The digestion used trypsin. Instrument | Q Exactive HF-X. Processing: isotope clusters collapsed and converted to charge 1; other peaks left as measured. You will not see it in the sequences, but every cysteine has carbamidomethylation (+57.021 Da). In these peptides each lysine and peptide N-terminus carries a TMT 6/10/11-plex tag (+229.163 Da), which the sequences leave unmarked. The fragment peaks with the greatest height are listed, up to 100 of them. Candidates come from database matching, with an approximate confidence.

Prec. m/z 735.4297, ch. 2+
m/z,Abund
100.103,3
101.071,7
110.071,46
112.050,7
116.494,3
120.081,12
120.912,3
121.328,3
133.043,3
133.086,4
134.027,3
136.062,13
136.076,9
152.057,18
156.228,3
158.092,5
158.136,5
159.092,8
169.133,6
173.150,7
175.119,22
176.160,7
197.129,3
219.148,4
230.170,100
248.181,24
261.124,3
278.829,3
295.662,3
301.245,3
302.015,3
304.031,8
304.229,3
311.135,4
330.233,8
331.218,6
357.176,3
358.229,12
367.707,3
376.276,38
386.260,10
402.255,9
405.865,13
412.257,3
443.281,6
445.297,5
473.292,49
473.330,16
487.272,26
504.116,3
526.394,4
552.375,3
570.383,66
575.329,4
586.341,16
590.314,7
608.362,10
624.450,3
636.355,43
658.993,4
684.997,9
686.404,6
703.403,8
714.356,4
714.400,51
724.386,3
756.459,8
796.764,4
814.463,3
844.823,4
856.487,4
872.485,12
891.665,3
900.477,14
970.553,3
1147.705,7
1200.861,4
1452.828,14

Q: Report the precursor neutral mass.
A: 1468.845 Da, obtained as 2 × (m/z − 1.00728).

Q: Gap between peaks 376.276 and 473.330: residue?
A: Peak-to-peak difference 97.054; matches proline (P), residue mass 97.053.

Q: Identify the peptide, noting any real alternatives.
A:
#1 QEVQWPPK | almost certain

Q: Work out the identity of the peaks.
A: 230.170 (intact tag); 570.383 (y3); 714.400 (b4); 376.276 (y1); 487.272 (b2); 473.330 (y2); 586.341 (b3); 900.477 (b5); 872.485 (a5); 358.229 (b1); 330.233 (a1); 756.459 (y4); 159.092 (Imm-W); 101.071 (Imm-Q); 686.404 (a4); 552.375 (y3-H2O); 357.176 (int. EVQ)

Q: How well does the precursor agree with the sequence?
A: Referenced to the computed m/z of 735.4295, the error is +0.3 ppm.

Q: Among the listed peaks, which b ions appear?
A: b1, b2, b3, b4 and b5.

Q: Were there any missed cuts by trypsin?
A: No, none.

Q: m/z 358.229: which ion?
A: The peak at m/z 358.229 comes from b1, that is, the first residue (Q), charge 1+.